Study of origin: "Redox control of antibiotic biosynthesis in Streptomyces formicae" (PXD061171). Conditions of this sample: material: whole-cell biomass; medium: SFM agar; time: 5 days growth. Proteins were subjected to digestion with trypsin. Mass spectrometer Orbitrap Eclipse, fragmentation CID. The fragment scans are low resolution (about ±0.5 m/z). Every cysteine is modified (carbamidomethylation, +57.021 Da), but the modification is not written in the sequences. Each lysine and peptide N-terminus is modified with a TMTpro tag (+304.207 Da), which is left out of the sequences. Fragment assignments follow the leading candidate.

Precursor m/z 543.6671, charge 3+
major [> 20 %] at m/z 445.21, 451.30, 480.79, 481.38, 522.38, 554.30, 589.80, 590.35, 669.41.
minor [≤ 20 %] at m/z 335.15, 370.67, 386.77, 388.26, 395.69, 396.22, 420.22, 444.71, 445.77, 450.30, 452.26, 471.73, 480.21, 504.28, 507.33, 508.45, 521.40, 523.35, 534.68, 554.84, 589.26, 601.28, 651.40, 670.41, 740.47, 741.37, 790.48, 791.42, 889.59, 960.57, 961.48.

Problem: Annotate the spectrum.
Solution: [(386.77, "b5-H2O++"), (395.69, "b5++"), (420.22, "y5++"), (445.21, "b6++"), (451.30, "y1"), (452.26, "y1 M+1"), (480.79, "b7++"), (507.33, "b2"), (522.38, "y2"), (523.35, "y2 M+1"), (554.30, "b8++"), (589.80, "b9++"), (651.40, "y3-H2O"), (669.41, "y3"), (670.41, "y3 M+1"), (740.47, "y4"), (741.37, "y4 M+1"), (790.48, "b5"), (791.42, "b5 M+1"), (889.59, "b6"), (960.57, "b7"), (961.48, "b7 M+1")]

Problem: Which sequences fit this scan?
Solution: {"TTPSVVAFAK": "99%"}

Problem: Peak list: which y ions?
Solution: y1, y2, y3, y4 and y5.

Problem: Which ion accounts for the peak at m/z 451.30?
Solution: The identity of the m/z 451.30 peak is y1: the last residue (K), charge 1+.

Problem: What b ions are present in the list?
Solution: b2, b5, b6, b7, b8 and b9.

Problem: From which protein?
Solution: Chaperone protein DnaK (dnaK, A0ABY3WCL9), residues 35 to 44.